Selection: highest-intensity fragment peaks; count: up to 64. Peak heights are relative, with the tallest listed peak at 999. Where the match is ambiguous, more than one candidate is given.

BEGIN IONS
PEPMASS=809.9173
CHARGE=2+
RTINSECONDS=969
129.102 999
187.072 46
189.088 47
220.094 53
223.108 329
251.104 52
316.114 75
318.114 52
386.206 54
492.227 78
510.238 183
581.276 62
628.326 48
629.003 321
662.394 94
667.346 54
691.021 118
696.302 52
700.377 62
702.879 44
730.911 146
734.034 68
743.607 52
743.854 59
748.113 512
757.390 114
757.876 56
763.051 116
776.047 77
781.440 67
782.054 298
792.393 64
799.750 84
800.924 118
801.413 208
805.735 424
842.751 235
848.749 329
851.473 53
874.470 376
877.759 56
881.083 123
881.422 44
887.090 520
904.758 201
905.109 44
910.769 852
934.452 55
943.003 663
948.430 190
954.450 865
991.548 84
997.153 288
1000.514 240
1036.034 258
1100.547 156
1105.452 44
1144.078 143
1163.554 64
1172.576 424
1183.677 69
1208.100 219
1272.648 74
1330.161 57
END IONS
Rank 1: AGKELEKAKEVSENS
Chance of being right: 90%
Could also be: none found
PTMs: none | Molecular formula: C67H115N19O27 | Precursor error: -0.6 ppm | Share of listed intensity explained: 7% | Cleavages seen: 6 of 14
Assigned peaks:
220.094	y2+
386.206	b4+
628.326	b6+
700.377	b13++
757.390	b14++
792.393	y7+
800.924	precursor-H2O++
801.413	precursor-NH3++
1183.677	b11+

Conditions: In terms of species, the sample is from Homo sapiens. Recorded for this sample: material: blood serum; clinical group: healthy; extract: endogenous peptides (below 10 kDa ultrafiltrate, C18 desalted). These peptides were analyzed without prior protease digestion. Measured on Q Exactive HF.